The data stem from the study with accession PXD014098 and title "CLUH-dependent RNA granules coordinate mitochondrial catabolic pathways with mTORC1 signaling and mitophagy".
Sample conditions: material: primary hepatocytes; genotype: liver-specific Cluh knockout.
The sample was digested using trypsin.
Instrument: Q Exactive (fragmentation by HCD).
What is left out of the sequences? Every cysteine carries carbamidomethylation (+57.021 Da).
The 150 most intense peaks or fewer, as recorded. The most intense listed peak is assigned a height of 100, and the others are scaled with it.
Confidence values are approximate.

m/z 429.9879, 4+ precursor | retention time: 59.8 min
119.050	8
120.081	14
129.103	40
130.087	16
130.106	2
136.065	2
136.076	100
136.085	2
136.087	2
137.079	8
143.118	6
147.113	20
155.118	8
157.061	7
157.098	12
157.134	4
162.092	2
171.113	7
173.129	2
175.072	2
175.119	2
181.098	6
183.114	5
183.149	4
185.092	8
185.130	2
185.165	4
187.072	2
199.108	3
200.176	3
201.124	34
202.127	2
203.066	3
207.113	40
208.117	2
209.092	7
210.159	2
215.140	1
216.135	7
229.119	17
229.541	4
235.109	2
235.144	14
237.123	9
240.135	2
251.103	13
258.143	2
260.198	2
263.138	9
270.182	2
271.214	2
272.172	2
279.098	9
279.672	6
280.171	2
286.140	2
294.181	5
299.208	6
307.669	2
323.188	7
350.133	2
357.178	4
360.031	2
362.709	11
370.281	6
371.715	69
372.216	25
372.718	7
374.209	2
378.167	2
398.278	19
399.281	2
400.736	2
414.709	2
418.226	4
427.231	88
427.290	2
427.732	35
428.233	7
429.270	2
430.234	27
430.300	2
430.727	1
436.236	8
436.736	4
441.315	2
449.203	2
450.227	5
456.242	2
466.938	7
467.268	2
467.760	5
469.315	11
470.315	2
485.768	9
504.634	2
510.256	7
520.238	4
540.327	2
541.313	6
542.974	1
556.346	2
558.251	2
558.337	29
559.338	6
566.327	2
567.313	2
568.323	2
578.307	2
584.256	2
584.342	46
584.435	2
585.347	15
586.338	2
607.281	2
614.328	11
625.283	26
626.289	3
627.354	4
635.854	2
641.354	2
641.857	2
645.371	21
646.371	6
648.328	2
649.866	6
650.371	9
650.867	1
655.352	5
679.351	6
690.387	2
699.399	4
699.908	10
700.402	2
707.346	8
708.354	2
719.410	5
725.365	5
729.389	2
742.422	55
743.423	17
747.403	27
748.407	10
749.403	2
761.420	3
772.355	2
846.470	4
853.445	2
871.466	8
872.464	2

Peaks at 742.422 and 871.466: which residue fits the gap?
Taking the difference yields 129.044, in agreement with glutamate (E), residue mass 129.043.

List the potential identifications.
KVAVADYVEPSPRGTK, 0.99

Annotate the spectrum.
y1-H2O	129.103
y1-NH3	130.087
y1-H2O 13C	130.106
imm Y	136.076
imm Y 13C	137.079
internal VA-CO	143.118
y1	147.113
internal PS-CO	157.098
internal VA	171.113
internal PS	185.092
internal AD	187.072
a2	200.176
internal VE-CO	201.124
internal VE-CO 13C	202.127
b2-H2O	210.159
internal VE	229.119
internal YV-CO	235.144
internal DY-CO	251.103
internal YV	263.138
internal VAV	270.182
a3	271.214
internal DY	279.098
y5^2+	279.672
y5^2+ 13C	280.171
internal VAD	286.140
b3	299.208
y6^2+	323.188
internal ADY	350.133
internal AVAD	357.178
y7-H2O^2+	362.709
a4	370.281
y7^2+	371.715
y7^2+ 13C	372.216
y7^2+ 13C2	372.718
b7^2+	374.209
internal DYV	378.167
b4	398.278
b4 13C	399.281
y8-H2O^2+	427.231
y8-H2O^2+ 13C	427.732
y8-H2O^2+ 13C2	428.233
y8^2+	436.236
y8^2+ 13C	436.736
internal VADY	449.203
b5	469.315
b5 13C	470.315
y9^2+	485.768
y5-H2O	540.327
y5-NH3	541.313
a6	556.346
y5	558.337
y5 13C	559.338
b6-H2O	566.327
b6-NH3	567.313
b6	584.342
b6 13C	585.347
y6-H2O	627.354
y6	645.371
y6 13C	646.371
a7	719.410
b7-H2O	729.389
y7	742.422
y7 13C	743.423
b7	747.403
b7 13C	748.407
b8	846.470
y8	871.466
y8 13C	872.464

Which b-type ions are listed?
b3, b4, b5, b6, b7 and b8.

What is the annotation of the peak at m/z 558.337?
Ion: y5. m/z: 558.337. Corresponds to the last 5 residues (PRGTK), charge 1+.

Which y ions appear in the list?
y1, y5, y6, y7, y8 and y9.